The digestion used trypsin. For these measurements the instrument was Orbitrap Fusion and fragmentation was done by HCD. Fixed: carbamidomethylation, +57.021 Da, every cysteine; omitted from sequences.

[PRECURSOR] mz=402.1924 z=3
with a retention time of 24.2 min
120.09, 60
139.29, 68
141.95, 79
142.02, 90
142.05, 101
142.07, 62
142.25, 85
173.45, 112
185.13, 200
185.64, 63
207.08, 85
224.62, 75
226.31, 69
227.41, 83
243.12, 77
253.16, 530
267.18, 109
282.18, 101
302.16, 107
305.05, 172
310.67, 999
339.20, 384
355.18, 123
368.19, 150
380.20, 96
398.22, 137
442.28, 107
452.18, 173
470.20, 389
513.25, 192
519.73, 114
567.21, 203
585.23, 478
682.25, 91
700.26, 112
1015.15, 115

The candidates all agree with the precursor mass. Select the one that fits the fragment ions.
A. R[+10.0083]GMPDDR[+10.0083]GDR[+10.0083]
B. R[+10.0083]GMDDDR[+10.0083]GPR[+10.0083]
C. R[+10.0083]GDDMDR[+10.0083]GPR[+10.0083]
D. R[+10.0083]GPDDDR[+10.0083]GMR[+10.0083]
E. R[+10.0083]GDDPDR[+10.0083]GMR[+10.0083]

Choice B, R[+10.0083]GMDDDR[+10.0083]GPR[+10.0083].

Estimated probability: 0.99
Fragment annotation: 185.13 = y1, 253.16 = y4 2+, 282.18 = y2, 302.16 = y5-NH3 2+, 310.67 = y5 2+, 339.20 = y3, 355.18 = b3, 368.19 = y6 2+, 470.20 = b4, 519.73 = y9 2+, 585.23 = b5, 682.25 = b6-H2O, 700.26 = b6